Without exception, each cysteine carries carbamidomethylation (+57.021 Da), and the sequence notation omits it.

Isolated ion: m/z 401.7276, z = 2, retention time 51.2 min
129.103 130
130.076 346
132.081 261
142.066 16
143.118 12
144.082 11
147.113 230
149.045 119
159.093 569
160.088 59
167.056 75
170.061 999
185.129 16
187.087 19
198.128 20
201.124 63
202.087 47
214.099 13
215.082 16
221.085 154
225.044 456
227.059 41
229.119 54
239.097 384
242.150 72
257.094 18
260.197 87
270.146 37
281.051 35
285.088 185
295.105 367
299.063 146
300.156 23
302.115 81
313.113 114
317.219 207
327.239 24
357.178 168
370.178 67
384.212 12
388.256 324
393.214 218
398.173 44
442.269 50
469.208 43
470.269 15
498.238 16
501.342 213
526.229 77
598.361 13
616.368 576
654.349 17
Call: WDIAGLK (confidence 99%)
Formula: C38H59N9O10
Calculated mass: 801.4385 Da
Precursor error: +2.7 ppm
Backbone bonds with an ion: 6 of 6
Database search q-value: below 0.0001
Precursor neutral mass: 801.441 Da
Order not shown by the fragments: none
Peaks accounted for: 129.103 y1-18, 147.113 y1, 159.093 Imm-W, 242.150 internal IAG, 260.197 y2, 300.156 internal DIA, 302.115 b2, 317.219 y3, 357.178 internal DIAG, 388.256 y4, 393.214 parent-17^2+, 501.342 y5, 598.361 y6-18, 616.368 y6

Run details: Species sampled: Brucella abortus. Sample conditions: strain: 104-M; material: cells. The enzyme used for digestion was trypsin. MS used: Q Exactive.